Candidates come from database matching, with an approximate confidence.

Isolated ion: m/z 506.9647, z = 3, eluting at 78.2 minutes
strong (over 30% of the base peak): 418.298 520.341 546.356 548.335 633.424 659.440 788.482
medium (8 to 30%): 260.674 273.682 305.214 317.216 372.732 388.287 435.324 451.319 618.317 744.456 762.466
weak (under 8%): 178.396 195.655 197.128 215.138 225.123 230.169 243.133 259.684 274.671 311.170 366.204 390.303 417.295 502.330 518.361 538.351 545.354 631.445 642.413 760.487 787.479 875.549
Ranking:
#1 [+304.2071]-LQLELS[+79.9663]K[+304.2071]	0.99
Theoretical neutral mass: 1517.8715 Da | Precursor mass error: +0.5 ppm | Cleavages seen: 6 of 6 | Observed mass: 1517.872 Da
Fragment annotation: 451.32 = y1, 618.32 = y2, 366.20 = y3^2, 418.30 = b1, 546.36 = b2, 659.44 = b3, 788.48 = b4, 520.34 = y2-H3PO4, 260.67 = y2-H3PO4^2, 633.42 = y3-H3PO4, 317.22 = y3-H3PO4^2, 762.47 = y4-H3PO4, 875.55 = y5-H3PO4, 642.41 = b3-NH3, 390.30 = a1, 518.36 = a2, 631.45 = a3, 760.49 = a4, 215.14 = int LE-CO, 225.12 = int LE-H2O, 243.13 = int LE, 305.21 = intact tag

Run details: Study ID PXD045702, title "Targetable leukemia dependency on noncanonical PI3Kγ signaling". The sample comes from Homo sapiens. Recorded for this sample: extract: phosphopeptide enrichment (Fe-NTA). The protease here was trypsin. The spectra come from Orbitrap Fusion Lumos, and fragmentation was by HCD.